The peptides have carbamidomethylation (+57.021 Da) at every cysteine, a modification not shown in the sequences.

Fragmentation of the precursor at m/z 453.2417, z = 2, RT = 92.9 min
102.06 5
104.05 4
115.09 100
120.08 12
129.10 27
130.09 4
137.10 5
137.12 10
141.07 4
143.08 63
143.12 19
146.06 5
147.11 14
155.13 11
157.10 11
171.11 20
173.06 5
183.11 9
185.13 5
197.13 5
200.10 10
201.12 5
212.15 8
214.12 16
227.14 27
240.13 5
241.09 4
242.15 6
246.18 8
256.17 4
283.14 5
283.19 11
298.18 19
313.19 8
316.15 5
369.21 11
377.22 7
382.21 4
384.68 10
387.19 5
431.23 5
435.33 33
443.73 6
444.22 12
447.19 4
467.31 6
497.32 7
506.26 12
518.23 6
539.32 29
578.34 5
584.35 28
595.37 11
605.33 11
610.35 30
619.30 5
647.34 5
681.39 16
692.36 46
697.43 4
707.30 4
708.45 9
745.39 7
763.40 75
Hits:
* (carb)-VASVEMVK (secure, 99%)
PTMs: carbamylation on the N-terminus; Elemental formula: C38H68N10O13S; Calculated mass: 904.4688 Da; Precursor error: +0.0 ppm; Cleavages seen: 7 of 7; Observed mass: 904.469 Da
Fragment ions: y1 at 147.11, y2 at 246.18, y3 at 377.22, y4 at 506.26, y5 at 605.33, y6 at 692.36, y7 at 763.40, y7^2+ at 382.21, b1 at 143.08, b2 at 214.12, y1-H2O at 129.10, y1-NH3 at 130.09, y7-H2O at 745.39, b3-H2O at 283.14, a1 at 115.09, int SVE at 316.15, int ASVE at 387.19, int SVEM at 447.19, Imm-E at 102.06, Imm-M at 104.05

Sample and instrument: The sample analysed here came from Homo sapiens. Sample details: material: cells; strain: 143B.TK- and its rho0 derivative (mixed); method: SILAC labelling, Q Exactive; silac mix: rho0 cells versus parental 143B.TK- cells. The protein sample was treated with trypsin for digestion. MS/MS fragmentation: HCD.